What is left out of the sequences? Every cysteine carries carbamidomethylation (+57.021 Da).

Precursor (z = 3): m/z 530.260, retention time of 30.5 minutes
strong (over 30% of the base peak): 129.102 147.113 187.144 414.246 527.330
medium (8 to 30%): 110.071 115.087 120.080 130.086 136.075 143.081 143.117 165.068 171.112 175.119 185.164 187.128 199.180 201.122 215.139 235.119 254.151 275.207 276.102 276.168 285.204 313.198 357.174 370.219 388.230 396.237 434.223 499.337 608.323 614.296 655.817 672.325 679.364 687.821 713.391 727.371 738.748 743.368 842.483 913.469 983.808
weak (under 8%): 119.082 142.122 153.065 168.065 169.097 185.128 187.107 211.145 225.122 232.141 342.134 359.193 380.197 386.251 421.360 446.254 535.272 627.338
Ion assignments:
175.12: y1 +R
232.14: y2 +G
388.23: y4 +GV
535.27: y5 +M[Oxidation]
672.33: y6 +H
743.37: y7 +A
913.47: y9 +GL
614.30: y12^2 +QDA
687.82: y13^2 +M[Oxidation]
215.14: b2 +TI
313.20: y3-H2O
370.22: y4-H2O
608.32: y6-CH4SO
679.36: y7-CH4SO
655.82: y13-CH4SO^2
187.14: a2
357.17: int(DAGL)
110.07: imm. H
Possible sequences:
  TIM[Oxidation]QDAGLAHM[Oxidation]GVGR (0.99)
Modified residues: oxidation on M3 and oxidation on M11
Intensity explained: 32%
Backbone bonds with an ion: 9 of 14
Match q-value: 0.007
Protein match: Cell division protein FtsZ (ftsZ, E6MGC4)
Location: 216-230
Species: Pseudoramibacter alactolyticus
Neutral mass: 1587.758 Da

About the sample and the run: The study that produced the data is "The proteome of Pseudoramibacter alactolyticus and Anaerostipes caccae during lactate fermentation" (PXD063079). The study covers Anaerostipes caccae and Pseudoramibacter alactolyticus. Proteomics of the chain-elongating bacteria Pseudoramibacter alactolyticus and Anaerostipes caccae grown on lactate with added acetate. For P. alactolyticus, the effect of leaving out acetate on the soluble proteome was also tested by comparing cultures grown on lactate with and without acetate. Recorded for this sample: material: cells; time: mid-exponential phase. The proteins underwent trypsin digestion. The peptide ions were fragmented by HCD; the mass spectrometer was Q Exactive.